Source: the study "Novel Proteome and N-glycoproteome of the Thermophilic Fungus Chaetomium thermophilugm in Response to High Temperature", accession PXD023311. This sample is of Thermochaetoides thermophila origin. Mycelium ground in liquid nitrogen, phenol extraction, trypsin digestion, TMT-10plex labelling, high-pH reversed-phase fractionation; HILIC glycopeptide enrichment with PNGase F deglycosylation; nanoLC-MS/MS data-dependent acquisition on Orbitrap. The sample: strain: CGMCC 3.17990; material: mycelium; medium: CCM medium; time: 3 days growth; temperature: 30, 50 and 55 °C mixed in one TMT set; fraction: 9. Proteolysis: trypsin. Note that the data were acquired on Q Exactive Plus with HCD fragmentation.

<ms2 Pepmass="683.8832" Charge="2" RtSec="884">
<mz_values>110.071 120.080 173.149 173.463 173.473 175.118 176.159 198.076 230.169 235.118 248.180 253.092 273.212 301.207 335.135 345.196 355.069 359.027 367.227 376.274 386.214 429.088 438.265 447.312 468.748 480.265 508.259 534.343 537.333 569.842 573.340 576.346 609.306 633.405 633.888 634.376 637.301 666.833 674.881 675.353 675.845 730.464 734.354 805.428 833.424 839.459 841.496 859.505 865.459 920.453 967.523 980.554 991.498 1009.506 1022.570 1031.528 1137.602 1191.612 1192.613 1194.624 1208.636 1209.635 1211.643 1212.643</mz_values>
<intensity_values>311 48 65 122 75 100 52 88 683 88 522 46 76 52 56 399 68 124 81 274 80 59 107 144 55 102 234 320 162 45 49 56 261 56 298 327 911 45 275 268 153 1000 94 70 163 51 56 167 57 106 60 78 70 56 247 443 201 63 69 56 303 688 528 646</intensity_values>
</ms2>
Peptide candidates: {"[TMT6plex]-DYQ[Deamidated]PVSAK[TMT6plex]": "very high, 99%"}
Calculated mass: 1365.7546 Da; Bond coverage: 7 of 7; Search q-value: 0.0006; From protein: RRM domain-containing protein (CTHT_0034440, G0S6C7); Location: 264-271; Organism: Chaetomium thermophilum; Measured neutral mass: 1365.752 Da; Order not shown by the fragments: none
Peaks accounted for:
ion	m/z
y1 +K[TMT6plex]	376.27
y2 +A	447.31
y3 +S	534.34
y4 +V	633.41
y5 +P	730.46
y6 +Q[Deamidated]	859.51
y7 +Y	1022.57
b1 +[TMT6plex]-D	345.20
b2 +Y	508.26
b3 +Q[Deamidated]	637.30
b4 +P	734.35
b5 +V	833.42
b6 +S	920.45
b7 +A	991.50
y6-18	841.50
a2	480.27
a3	609.31
a5	805.43
precursor-18^2+	674.88
whole tag	230.17